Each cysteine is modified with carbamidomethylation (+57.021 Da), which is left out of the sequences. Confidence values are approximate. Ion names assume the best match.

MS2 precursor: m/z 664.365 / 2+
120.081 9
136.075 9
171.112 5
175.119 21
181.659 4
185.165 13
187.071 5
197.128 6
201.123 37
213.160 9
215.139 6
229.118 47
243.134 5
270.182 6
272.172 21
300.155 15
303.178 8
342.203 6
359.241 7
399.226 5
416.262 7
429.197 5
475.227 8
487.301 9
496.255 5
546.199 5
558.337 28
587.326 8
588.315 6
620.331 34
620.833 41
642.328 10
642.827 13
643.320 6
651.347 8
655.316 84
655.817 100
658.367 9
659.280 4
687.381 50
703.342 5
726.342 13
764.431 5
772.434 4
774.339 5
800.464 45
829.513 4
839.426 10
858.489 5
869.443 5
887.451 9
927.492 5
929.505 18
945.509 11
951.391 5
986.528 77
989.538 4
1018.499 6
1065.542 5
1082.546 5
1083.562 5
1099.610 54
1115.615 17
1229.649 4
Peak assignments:
internal LG: 171.11
y1: 175.12
internal GE: 187.07
a2: 201.12
internal EL-CO: 215.14
b2: 229.12
internal EL: 243.13
internal ELG: 300.16
y2: 303.18
b3: 342.20
b4: 399.23
y3: 416.26
internal ELGE: 429.20
y4: 487.30
y5: 558.34
y6: 687.38
y7: 800.46
y8: 929.51
y9: 986.53
y10: 1099.61
Possible peptides:
1) VELGEIEAALQR, 99%
Molecular formula: C57H98N16O20 | Share of listed intensity explained: 45% | Bond coverage: 10 of 11 | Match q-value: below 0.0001 | Measured neutral mass: 1326.715 Da

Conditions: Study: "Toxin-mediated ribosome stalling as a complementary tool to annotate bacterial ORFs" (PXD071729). The sample was sourced from Mycobacterium tuberculosis H37Rv. The sample was digested using trypsin. Instrument for these spectra: Orbitrap Eclipse.